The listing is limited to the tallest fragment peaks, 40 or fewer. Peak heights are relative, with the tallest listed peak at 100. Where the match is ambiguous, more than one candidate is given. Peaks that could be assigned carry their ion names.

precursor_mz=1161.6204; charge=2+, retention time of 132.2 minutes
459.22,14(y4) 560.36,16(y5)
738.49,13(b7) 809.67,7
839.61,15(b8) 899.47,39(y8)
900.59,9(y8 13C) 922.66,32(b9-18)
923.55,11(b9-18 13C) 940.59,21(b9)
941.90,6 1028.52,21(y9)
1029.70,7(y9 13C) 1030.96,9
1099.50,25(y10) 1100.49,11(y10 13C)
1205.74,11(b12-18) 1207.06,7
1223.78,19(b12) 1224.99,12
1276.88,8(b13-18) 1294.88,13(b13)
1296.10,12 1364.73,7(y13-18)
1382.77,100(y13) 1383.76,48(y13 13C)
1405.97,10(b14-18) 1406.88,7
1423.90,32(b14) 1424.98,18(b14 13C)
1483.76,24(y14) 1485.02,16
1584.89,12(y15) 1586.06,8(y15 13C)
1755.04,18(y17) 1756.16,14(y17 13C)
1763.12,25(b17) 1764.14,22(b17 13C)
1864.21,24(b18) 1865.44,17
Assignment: LLDLIGLTTPSVAEPLETPVDE
Confidence: 90%
Modified residues: none
Molecular formula: C104H172N22O37
Matched intensity: 87%
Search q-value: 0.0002
Protein match: AP-1 complex subunit gamma-1 (apl4, Q9UU81)
Location: 653-674
Taxon: Schizosaccharomyces pombe

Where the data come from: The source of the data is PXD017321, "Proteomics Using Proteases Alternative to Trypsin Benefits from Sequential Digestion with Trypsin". The analysed material came from Schizosaccharomyces pombe OY26. The peptide ions were fragmented by CID; the mass spectrometer was LTQ Orbitrap Elite. Expect fragment mass errors of up to 0.5 m/z.